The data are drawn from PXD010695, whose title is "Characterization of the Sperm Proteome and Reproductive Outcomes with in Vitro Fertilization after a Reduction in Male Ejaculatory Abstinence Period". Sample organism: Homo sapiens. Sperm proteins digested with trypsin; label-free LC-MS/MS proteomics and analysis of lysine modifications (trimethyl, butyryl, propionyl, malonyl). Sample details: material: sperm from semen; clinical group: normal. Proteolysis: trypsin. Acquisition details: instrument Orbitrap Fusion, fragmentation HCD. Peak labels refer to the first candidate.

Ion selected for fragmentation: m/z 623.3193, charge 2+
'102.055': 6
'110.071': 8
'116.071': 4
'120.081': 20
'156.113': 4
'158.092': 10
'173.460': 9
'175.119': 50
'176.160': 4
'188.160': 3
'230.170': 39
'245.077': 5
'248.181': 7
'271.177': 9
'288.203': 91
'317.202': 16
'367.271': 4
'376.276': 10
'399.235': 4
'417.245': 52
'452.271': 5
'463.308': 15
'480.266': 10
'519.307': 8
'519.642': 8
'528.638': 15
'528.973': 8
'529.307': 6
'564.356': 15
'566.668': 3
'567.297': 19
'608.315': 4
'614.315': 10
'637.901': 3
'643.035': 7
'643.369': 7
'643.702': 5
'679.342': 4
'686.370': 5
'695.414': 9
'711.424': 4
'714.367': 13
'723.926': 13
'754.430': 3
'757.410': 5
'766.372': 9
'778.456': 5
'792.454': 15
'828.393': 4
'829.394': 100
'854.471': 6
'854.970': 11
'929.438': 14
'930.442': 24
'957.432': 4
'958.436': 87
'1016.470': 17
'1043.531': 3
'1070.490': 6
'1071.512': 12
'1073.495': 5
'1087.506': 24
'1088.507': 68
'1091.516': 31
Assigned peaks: 175.12 (y1), 288.20 (y2), 417.25 (y3), 679.34 (y5), 766.37 (y6), 929.44 (y7), 317.20 (b1), 480.27 (b2), 567.30 (b3), 714.37 (b4), 829.39 (b5), 958.44 (b6), 1071.51 (b7), 158.09 (y1-NH3), 271.18 (y2-NH3), 399.24 (y3-H2O), 452.27 (a2), 686.37 (a4), 930.44 (a6), 1043.53 (a7), 614.32 (precursor-H2O²⁺), 245.08 (int DE), 102.06 (imm. E), 120.08 (imm. F), 230.17 (cleaved tag)
What it could be:
1. (+229.16)-SYSFDEIR (99%)
PTMs: a TMT 6/10/11-plex tag on the N-terminus; Elemental formula: C53[13C]4H85N12[15N]O18; Calculated mass: 1244.6240 Da; Matched intensity: 61%; Protein match: Nicotinamide phosphoribosyltransferase (NAMPT, P43490); Taxon: Homo sapiens; Precursor neutral mass: 1244.624 Da